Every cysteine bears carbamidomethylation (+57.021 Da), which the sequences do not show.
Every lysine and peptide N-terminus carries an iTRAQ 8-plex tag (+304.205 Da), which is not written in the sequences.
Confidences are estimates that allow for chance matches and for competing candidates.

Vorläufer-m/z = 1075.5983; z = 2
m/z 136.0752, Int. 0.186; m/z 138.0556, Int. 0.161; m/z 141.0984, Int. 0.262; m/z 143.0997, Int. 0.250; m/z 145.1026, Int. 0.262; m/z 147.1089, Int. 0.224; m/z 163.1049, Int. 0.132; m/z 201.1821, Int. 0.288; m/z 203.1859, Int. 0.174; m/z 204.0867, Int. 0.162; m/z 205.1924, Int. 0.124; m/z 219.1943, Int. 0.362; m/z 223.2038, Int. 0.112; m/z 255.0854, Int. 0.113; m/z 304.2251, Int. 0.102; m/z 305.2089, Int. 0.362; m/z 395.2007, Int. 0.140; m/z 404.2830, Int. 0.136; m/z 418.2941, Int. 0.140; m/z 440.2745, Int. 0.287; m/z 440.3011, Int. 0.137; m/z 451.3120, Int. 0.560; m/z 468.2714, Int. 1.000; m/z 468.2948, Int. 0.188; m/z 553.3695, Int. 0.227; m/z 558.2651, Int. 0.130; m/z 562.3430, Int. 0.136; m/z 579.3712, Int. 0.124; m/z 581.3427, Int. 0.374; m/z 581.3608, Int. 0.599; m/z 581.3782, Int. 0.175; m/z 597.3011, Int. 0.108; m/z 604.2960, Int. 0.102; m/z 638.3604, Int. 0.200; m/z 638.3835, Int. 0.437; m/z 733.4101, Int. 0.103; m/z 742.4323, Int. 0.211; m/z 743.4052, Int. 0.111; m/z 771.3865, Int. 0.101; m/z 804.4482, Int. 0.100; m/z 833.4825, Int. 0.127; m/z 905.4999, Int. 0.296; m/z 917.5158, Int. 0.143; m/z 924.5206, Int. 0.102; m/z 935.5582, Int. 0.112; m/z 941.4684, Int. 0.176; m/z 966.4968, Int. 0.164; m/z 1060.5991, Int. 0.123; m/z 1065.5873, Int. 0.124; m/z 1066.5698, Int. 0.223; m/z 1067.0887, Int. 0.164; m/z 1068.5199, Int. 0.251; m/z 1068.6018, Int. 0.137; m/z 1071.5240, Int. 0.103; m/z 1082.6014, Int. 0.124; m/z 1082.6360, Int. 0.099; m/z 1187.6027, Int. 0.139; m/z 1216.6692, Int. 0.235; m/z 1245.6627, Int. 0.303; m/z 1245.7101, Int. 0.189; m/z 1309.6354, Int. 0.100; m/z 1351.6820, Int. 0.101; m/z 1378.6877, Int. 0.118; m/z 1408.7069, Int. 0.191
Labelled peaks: y1 (451.3120), y2 (579.3712), y3 (742.4323), y4 (905.4999), b1 (468.2714), b2 (581.3608), b3 (638.3835), b6 (935.5582), b7 (1082.6360), b8 (1245.6627), y2-NH3 (562.3430), b5-H2O (804.4482), b6-H2O (917.5158), a1 (440.2745), a2 (553.3695), parent-H2O++ (1066.5698), parent-NH3++ (1067.0887), imm Y (136.0752), intact tag (305.2089)
Best match: YLGPSLFYYYQK
Chance of being right: 99%
Other possibilities: none in contention
Formula: C92[13C]14H152N20[15N]2O25
Calculated mass: 2149.1709 Da
Mass error: +5.2 ppm
Explained intensity: 43%
Precursor neutral mass: 2149.182 Da
Order not fixed by the main ion series: P4-L6

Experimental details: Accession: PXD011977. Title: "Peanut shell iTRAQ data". The analysed material came from Arachis hypogaea. Proteolytic enzyme: trypsin. Instrument: TripleTOF 5600.